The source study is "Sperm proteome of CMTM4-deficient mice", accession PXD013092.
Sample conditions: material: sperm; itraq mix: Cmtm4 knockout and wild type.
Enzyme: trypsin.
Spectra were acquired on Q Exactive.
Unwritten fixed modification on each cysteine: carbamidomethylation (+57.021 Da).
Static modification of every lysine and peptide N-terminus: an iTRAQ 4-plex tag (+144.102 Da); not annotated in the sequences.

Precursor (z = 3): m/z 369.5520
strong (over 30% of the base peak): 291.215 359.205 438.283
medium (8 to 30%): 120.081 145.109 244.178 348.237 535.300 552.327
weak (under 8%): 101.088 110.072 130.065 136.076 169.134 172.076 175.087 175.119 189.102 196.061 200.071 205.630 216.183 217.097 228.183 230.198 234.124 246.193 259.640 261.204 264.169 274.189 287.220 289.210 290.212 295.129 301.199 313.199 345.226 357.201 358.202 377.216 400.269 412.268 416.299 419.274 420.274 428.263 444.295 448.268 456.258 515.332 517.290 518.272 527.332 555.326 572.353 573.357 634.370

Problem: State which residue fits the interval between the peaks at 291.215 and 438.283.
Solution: The two peaks differ by 147.068; this matches phenylalanine (F), residue mass 147.068.

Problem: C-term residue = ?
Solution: K, lysine.

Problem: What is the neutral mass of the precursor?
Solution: It comes to 1105.634 Da, via (m/z − 1.00728) × 3.

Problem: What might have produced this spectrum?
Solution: VDPVNFK
ID confidence: 99%

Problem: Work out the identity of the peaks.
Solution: 120.08 is immonium F | 145.11 is cleaved tag | 216.18 is a1+ | 244.18 is b1+ | 274.19 is y1-NH3+ | 291.22 is y1+ | 359.21 is b2+ | 420.27 is y2-H2O+ | 428.26 is a3+ | 438.28 is y2+ | 456.26 is b3+ | 527.33 is a4+ | 535.30 is y3-NH3+ | 552.33 is y3+ | 555.33 is b4+ | 634.37 is y4-NH3+

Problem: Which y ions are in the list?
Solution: y1, y2 and y3.

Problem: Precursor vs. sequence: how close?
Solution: Compared with the calculated m/z (369.5531), the error amounts to -3.0 ppm.

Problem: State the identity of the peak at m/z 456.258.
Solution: The peak at m/z 456.258 is assigned to b3+, which represents the first 3 residues (VDP), charge 1+.